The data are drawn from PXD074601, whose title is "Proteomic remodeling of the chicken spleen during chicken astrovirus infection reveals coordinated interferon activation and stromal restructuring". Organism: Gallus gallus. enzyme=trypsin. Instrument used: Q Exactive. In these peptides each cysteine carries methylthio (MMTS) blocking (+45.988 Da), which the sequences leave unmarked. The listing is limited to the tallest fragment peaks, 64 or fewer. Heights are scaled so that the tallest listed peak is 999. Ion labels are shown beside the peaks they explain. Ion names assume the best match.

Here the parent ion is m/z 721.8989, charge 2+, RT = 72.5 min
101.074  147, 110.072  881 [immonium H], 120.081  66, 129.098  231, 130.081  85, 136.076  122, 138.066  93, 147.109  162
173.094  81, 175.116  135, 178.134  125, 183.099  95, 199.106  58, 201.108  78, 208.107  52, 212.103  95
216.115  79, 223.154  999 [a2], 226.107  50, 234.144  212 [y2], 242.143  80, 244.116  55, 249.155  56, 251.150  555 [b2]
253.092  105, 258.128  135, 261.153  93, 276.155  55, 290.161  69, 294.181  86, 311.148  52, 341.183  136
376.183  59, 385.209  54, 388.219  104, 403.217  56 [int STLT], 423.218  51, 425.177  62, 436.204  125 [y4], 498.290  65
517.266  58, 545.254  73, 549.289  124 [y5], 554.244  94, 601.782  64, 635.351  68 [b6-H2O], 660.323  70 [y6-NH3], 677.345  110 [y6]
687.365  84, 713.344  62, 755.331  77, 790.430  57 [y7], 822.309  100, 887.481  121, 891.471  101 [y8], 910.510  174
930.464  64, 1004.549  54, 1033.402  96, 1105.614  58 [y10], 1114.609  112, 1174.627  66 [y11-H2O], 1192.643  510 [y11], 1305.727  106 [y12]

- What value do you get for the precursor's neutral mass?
  From (m/z − 1.00728) × 2 we get 1441.783 Da.

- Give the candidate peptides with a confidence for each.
  1. HISTLTIQLSDSK, probability 99%

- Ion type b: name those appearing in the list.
  b2.

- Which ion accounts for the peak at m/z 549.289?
  Peak at m/z 549.289, assigned y5: the last 5 residues (LSDSK), charge 1+.

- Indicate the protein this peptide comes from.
  Myosin-11 (MYH11, P10587), residues 1371 to 1383.

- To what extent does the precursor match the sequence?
  Calculated m/z 721.8961 implies an error of +3.9 ppm.